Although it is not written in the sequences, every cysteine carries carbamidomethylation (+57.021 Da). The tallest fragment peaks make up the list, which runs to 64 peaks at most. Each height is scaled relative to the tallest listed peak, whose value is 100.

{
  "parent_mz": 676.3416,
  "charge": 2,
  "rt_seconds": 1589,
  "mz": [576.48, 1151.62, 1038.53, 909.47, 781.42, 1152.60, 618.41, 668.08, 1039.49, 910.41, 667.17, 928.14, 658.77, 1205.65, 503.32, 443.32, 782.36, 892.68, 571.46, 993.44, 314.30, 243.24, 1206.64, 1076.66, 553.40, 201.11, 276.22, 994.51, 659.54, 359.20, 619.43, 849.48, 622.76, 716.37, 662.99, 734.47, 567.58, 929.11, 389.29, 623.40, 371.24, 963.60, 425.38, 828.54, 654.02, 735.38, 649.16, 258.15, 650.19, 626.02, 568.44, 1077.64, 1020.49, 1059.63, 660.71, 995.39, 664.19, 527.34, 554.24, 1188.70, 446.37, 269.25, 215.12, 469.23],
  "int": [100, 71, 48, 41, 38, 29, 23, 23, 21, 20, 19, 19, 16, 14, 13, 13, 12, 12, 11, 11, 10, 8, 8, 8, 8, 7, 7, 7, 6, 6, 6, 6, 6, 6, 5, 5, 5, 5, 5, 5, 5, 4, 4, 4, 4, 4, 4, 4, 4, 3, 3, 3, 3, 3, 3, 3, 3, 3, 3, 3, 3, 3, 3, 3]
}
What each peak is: 276.22 -> y(2) +EK | 389.29 -> y(3) +I | 503.32 -> y(4) +N | 618.41 -> y(5) +D | 781.42 -> y(6) +Y | 909.47 -> y(7) +Q | 1038.53 -> y(8) +E | 1151.62 -> y(9) +L | 576.48 -> y(9)++ | 626.02 -> y(10)++ +V | 201.11 -> b(2) +TV | 314.30 -> b(3) +L | 443.32 -> b(4) +E | 571.46 -> b(5) +Q | 734.47 -> b(6) +Y | 849.48 -> b(7) +D | 963.60 -> b(8) +N | 1076.66 -> b(9) +I | 1205.65 -> b(10) +E | 258.15 -> y(2)-H2O | 371.24 -> y(3)-H2O | 1020.49 -> y(8)-H2O | 425.38 -> b(4)-H2O | 553.40 -> b(5)-H2O | 716.37 -> b(6)-H2O | 1059.63 -> b(9)-NH3 | 1188.70 -> b(10)-NH3 | 667.17 -> prec-H2O++ | 554.24 -> b(5)-H2O iso1 | 619.43 -> y(5) iso1 | 782.36 -> y(6) iso1 | 910.41 -> y(7) iso1 | 1039.49 -> y(8) iso1 | 1077.64 -> b(9) iso1 | 1152.60 -> y(9) iso1 | 1206.64 -> b(10) iso1
Top hit: TVLEQYDNIEK - 0.99
Elemental formula: C59H94N14O22
Theoretical neutral mass: 1350.6667 Da
Backbone bonds with an ion: 10 of 10
Source protein: Stage 0 sporulation protein A homolog (B2M23_09620, A0AAC9QU50)
Position in protein: 18-28
Organism: Eubacterium limosum
Measured neutral mass: 1350.669 Da
Residues whose order the peaks leave open: none

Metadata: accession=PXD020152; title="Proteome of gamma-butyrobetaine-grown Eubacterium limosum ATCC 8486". The biological source of the sample is Eubacterium limosum. The sample: strain: ATCC 8486; genome: CP019962.1; material: cells; treatment: gamma-butyrobetaine as growth substrate; dose: 50 mM; medium: defined anaerobic low salt medium. The proteins underwent trypsin digestion. The measurements were made on Orbitrap Fusion. MS2 resolution: low (0.5 m/z tolerance).